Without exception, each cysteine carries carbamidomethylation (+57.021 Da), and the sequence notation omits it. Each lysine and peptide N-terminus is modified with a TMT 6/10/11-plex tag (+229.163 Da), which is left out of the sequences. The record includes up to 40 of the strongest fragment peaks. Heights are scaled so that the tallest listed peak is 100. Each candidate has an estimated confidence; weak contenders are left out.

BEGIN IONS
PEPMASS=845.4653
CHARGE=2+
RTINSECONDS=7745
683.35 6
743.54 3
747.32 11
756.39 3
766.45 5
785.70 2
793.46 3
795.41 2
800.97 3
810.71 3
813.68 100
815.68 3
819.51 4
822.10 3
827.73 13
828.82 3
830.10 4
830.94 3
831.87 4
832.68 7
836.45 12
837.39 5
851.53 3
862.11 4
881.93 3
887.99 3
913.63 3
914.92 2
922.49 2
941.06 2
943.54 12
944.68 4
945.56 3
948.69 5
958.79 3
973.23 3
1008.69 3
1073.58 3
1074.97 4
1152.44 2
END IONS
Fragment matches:
943.54: y8
747.32: b5
836.45: parent-18^2
944.68: y8 M+1
Rank 1: IAAM(+15.99)DPIICTALR
Confidence: weak

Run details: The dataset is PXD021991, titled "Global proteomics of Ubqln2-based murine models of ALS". Organisms in this study: Homo sapiens and Mus musculus. The sample: material: hippocampus; tmt channels: Ubqln2 knockout and wild type littermates mixed; method: TMT10-plex SPS-MS3, Orbitrap Fusion; fraction: 3. Protein cleavage by trypsin. Fragmentation type: CID. Fragments were measured at unit resolution, so match them within 0.5 m/z.